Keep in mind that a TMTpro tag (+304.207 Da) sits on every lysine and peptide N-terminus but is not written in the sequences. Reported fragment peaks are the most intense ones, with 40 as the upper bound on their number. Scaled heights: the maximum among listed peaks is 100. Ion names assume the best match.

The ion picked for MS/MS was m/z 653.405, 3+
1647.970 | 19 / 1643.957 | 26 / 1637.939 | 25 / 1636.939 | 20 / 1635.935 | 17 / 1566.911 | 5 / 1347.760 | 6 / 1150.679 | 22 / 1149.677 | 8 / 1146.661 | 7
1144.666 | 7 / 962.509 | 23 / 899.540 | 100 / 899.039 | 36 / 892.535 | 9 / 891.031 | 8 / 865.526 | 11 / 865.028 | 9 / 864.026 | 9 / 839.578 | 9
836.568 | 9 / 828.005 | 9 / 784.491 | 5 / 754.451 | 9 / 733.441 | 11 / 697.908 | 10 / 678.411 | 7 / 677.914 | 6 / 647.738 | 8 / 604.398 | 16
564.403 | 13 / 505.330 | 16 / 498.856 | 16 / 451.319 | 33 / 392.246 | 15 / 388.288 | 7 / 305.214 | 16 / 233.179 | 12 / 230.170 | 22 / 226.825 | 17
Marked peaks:
- y1+ +K, 451.319
- y2+ +L, 564.403
- y3++ +K, 498.856
- y6++ +END, 677.914
- b1+ +S, 392.246
- b2+ +L, 505.330
- b3+ +V, 604.398
- b4+ +E, 733.441
- b6+ +ND, 962.509
- b7++ +K, 697.908
- b8++ +L, 754.451
- p-NH3+++, 647.738
- cleaved tag, 305.214
- y6++ 13C, 678.411
Putative peptide: SLVENDKLK
Estimated probability: 0.99
Modified residues: only the fixed ones; Chemical formula: C69[13C]21H155N15[15N]6O25; Calculated mass: 1957.2030 Da; Intensity explained: 32%; Bonds covered: 7 of 8; Protein match: Phosphoglycerate kinase (pgk, P62410); Species: Bdellovibrio bacteriovorus; Observed mass: 1957.193 Da; Residues the ladder does not order: N5-D6

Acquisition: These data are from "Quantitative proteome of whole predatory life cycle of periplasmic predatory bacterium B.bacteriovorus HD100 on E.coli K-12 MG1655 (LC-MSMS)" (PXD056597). Species: Bdellovibrio bacteriovorus HD100. Conditions of this sample: strain: HD100 and K-12 MG1655; material: cell pellet; genotype: wild type; medium: Ca/HEPES buffer. Protein digestion was performed with trypsin. Spectra were acquired on Orbitrap Fusion Lumos.